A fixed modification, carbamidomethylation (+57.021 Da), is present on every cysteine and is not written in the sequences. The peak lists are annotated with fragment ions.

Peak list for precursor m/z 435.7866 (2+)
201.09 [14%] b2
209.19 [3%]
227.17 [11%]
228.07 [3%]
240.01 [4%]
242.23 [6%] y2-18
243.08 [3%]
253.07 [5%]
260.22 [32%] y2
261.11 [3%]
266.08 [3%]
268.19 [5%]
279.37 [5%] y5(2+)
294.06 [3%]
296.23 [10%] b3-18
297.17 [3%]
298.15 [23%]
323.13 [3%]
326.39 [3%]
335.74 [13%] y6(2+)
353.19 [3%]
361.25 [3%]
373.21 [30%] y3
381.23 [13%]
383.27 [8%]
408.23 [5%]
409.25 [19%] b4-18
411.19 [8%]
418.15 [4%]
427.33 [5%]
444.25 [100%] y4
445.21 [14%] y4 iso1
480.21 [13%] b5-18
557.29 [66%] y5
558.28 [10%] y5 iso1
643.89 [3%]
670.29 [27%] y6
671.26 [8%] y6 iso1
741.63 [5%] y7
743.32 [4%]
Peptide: EALLALLK (0.99)
Modified residues: none | Chemical formula: C41H75N9O11 | Monoisotopic mass: 869.5586 Da | Share of listed intensity explained: 74% | Bonds covered: 6 of 7 | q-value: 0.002 | Species: Bacillus subtilis | Observed mass: 869.559 Da

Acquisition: organism=Bacillus subtilis subsp. subtilis NCIB 3610 = ATCC 6051 = DSM 10. Sample conditions: strain: NCIB 3610; material: pellicle biofilm cells; time: 32 h. Protein cleavage by trypsin. For these spectra the fragmentation method was HCD. Fragment tolerance: 0.5 m/z.